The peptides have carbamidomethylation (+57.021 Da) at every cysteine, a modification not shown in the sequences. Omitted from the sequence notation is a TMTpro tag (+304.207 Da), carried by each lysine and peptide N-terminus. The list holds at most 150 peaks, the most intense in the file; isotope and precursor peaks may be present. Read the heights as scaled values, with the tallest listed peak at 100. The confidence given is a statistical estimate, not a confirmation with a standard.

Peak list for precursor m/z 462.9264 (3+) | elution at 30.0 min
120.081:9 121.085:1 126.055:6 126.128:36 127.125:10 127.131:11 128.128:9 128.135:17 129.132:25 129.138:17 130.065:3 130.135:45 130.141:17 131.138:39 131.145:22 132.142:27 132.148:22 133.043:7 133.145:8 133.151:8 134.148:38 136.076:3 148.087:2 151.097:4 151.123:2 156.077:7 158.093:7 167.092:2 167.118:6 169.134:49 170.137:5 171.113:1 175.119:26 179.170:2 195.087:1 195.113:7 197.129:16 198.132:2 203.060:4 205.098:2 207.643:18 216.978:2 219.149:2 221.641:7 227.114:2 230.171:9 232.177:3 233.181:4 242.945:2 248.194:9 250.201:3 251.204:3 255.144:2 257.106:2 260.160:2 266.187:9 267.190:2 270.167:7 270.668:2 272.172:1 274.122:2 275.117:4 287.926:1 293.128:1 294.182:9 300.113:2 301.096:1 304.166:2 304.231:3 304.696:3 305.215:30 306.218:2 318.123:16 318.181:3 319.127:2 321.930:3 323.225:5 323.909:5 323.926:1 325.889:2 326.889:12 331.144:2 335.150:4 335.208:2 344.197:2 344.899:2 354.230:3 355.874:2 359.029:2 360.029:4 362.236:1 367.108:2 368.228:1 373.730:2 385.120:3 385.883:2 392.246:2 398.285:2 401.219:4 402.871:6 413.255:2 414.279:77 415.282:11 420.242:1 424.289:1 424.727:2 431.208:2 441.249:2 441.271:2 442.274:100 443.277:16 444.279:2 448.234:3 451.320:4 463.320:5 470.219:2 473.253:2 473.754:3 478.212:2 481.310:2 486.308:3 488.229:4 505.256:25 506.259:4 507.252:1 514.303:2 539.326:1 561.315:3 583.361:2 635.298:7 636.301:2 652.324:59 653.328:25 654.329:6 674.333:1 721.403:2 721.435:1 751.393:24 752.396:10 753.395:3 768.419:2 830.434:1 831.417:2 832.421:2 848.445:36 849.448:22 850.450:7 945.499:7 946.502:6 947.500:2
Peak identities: [(175.119, "y1+ +R"), (335.150, "y2+ +C"), (448.234, "y3+ +L"), (505.256, "y4+ +G"), (652.324, "y5+ +F"), (751.393, "y6+ +V"), (848.445, "y7+ +P"), (424.727, "y7++"), (945.499, "y8+ +P"), (473.253, "y8++"), (442.274, "b1+ +H"), (221.641, "b1++"), (539.326, "b2+ +P"), (270.167, "b2++"), (368.228, "b4++ +PV"), (158.093, "y1-NH3+"), (318.123, "y2-NH3+"), (431.208, "y3-NH3+"), (488.229, "y4-NH3+"), (635.298, "y5-NH3+"), (831.417, "y7-NH3+"), (414.279, "a1+"), (167.118, "int. PP-CO"), (169.134, "int. PV-CO"), (171.113, "int. GL"), (195.113, "int. PP"), (197.129, "int. PV"), (205.098, "int. FG"), (274.122, "int. LC"), (294.182, "int. PPV"), (304.166, "int. VFG"), (318.181, "int. FGL"), (331.144, "int. GLC"), (344.197, "int. PVF"), (401.219, "int. PVFG"), (441.249, "int. PPVF"), (478.212, "int. FGLC"), (514.303, "int. PVFGL"), (674.333, "int. PVFGLC"), (120.081, "immonium F"), (133.043, "immonium C(cam)"), (305.215, "tag ion"), (126.128, "reporter"), (127.125, "reporter"), (127.131, "reporter"), (128.128, "reporter"), (128.135, "reporter"), (129.132, "reporter"), (129.138, "reporter"), (130.135, "reporter"), (130.141, "reporter"), (131.138, "reporter"), (131.145, "reporter"), (132.142, "reporter"), (132.148, "reporter"), (133.145, "reporter"), (133.151, "reporter"), (134.148, "reporter"), (121.085, "immonium F iso1"), (170.137, "int. PV-CO iso1"), (198.132, "int. PV iso1"), (270.668, "b2++ iso1"), (306.218, "tag ion iso1"), (319.127, "y2-NH3+ iso1"), (415.282, "a1+ iso1"), (443.277, "b1+ iso1"), (444.279, "b1+ iso2"), (506.259, "y4+ iso1"), (636.301, "y5-NH3+ iso1"), (653.328, "y5+ iso1"), (654.329, "y5+ iso2"), (752.396, "y6+ iso1"), (753.395, "y6+ iso2"), (832.421, "y7-NH3+ iso1"), (849.448, "y7+ iso1"), (850.450, "y7+ iso2"), (946.502, "y8+ iso1"), (947.500, "y8+ iso2")]
Putative peptide: HPPVFGLCR (confidence 99%)
Chemical formula: C57[13C]7H100N16[15N]2O14S; Theoretical neutral mass: 1385.7563 Da; Precursor mass error: +0.8 ppm; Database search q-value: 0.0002

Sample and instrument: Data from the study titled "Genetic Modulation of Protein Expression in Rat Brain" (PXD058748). The sample was prepared from Rattus norvegicus. The sample: material: whole brain. Proteolysis was carried out with trypsin. Which instrument and fragmentation? Orbitrap Fusion and HCD.